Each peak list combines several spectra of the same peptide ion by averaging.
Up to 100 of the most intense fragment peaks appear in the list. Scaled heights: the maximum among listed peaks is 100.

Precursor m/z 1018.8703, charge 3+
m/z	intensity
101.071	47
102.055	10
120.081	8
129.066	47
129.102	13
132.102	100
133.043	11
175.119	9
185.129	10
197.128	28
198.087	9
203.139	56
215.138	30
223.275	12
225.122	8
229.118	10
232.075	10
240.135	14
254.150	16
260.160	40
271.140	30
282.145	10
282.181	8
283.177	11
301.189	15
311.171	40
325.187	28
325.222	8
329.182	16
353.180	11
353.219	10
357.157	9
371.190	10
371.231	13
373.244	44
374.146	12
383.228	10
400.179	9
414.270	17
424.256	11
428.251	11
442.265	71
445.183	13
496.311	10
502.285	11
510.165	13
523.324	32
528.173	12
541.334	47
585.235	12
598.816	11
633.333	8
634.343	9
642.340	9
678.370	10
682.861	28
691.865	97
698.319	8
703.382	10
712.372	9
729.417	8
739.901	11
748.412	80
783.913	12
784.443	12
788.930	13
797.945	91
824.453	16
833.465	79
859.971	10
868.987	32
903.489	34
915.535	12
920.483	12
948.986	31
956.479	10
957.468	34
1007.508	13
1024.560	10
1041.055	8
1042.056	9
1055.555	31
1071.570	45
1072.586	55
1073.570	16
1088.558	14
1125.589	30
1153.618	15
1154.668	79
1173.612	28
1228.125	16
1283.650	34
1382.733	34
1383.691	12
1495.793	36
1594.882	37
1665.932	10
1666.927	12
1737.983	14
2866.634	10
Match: AGSLLVTSADRPDVLVAAC(+57.02)LAAMNGVEIGAL, 0.99
Elemental formula: C131H224N36O43S2
Calculated monoisotopic mass: 3053.5889 Da
Intensity explained: 67%
Stretches of unproven order: A1-G2, S3-L4, T7-S8, A9-R11, P12-D13, L20-A21, A22-V26
Fragment annotation:
m/z 101.071: a_2
m/z 102.055: imm E
m/z 129.066: b_2
m/z 132.102: y_1
m/z 133.043: imm C(cam)
m/z 185.129: y_2-H2O
m/z 198.087: b_3-H2O
m/z 203.139: y_2
m/z 229.118: internal VE
m/z 232.075: internal AC(+57.02)
m/z 260.160: y_3
m/z 271.140: internal NGV
m/z 301.189: a_4
m/z 311.171: b_4-H2O
m/z 329.182: b_4
m/z 371.190: internal EIGA
m/z 371.231: internal GSLL
m/z 373.244: y_4
m/z 374.146: internal AMNG
m/z 400.179: internal NGVE
m/z 414.270: a_5
m/z 424.256: b_5-H2O
m/z 442.265: b_5
m/z 502.285: y_5
m/z 523.324: b_6-H2O
m/z 541.334: b_6
m/z 633.333: b_13-H2O++
m/z 642.340: b_13++
m/z 682.861: b_14-H2O++
m/z 691.865: b_14++
m/z 729.417: b_8
m/z 739.901: b_15-NH3++
m/z 748.412: b_15++
m/z 788.930: b_16-H2O++
m/z 797.945: b_16++
m/z 824.453: b_17-H2O++
m/z 833.465: b_17++
m/z 859.971: b_18-H2O++
m/z 868.987: b_18++
m/z 948.986: b_19++
m/z 956.479: y_10-H2O
m/z 957.468: y_10-NH3
m/z 1041.055: b_21++
m/z 1071.570: b_11
m/z 1072.586: b_11 13C
m/z 1283.650: b_13
m/z 1382.733: b_14
m/z 1495.793: b_15
m/z 1594.882: b_16
m/z 1665.932: b_17
m/z 1666.927: b_17 13C

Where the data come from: The sample was prepared from Escherichia coli. Spectra were acquired by HCD fragmentation.